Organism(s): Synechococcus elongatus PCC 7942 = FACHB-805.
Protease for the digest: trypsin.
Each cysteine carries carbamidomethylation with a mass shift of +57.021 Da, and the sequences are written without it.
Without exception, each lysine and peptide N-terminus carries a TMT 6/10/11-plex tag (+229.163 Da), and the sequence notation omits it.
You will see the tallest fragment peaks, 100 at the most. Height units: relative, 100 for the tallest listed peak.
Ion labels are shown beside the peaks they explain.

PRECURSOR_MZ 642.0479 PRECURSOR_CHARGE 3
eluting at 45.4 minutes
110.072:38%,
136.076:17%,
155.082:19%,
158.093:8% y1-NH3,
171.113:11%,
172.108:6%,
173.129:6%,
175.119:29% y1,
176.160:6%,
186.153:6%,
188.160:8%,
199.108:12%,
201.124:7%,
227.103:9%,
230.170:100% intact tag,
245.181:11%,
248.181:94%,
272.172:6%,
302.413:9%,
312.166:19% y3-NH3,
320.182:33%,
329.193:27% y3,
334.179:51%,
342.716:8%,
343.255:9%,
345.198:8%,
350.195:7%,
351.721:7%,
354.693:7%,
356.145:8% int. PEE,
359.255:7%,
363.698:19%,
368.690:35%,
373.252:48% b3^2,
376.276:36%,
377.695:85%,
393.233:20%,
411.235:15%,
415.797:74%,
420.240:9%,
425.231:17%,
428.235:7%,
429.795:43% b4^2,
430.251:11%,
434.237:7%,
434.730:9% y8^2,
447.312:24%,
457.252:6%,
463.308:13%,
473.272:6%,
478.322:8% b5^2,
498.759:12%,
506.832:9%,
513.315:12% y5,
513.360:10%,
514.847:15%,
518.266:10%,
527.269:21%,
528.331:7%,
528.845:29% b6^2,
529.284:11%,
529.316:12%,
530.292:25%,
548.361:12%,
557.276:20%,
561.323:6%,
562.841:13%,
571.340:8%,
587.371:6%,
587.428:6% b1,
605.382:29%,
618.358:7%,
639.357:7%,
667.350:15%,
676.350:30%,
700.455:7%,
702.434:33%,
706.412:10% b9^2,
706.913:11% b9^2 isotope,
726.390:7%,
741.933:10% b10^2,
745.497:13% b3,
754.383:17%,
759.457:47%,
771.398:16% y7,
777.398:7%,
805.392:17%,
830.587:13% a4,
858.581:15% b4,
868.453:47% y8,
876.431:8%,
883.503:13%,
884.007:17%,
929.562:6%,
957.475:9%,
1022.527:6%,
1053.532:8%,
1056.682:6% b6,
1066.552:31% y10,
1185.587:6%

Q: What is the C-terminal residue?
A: The residue is arginine (R).

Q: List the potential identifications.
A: KTGLPTPEEALPGR
Conf.: very high, 99%

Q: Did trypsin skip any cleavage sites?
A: 1, namely after K1.